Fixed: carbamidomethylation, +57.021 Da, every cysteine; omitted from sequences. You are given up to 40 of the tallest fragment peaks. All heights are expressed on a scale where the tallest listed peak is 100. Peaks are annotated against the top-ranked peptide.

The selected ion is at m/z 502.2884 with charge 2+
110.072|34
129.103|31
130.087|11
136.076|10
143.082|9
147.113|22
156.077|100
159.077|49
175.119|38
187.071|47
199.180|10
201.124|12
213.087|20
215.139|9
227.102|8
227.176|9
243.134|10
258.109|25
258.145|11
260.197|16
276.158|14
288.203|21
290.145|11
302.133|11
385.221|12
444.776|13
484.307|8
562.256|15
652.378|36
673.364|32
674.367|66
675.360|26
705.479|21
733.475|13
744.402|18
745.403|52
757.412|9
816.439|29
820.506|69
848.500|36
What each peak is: 110.072 = immonium H, 156.077 = y1, 201.124 = a2, 385.221 = b3, 444.776 = y8^2, 652.378 = b6, 820.506 = a8, 848.500 = b8
First choice: DIRPVAPVH
Chance of being right: 0.95
Chemical formula: C45H74N14O12 | Calculated monoisotopic mass: 1002.5611 Da | Precursor error: +1.2 ppm | Matched intensity: 31% | Cleavages seen: 4 of 8 | Precursor neutral mass: 1002.562 Da | Order not fixed by the main ion series: I2-R3, P4-A6, P7-V8

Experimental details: In terms of species, the sample is from Moorella thermoacetica ATCC 39073. Recorded for this sample: strain: ATCC 39073. Enzyme: trypsin. Spectra from Orbitrap Fusion Lumos, fragmentation method HCD.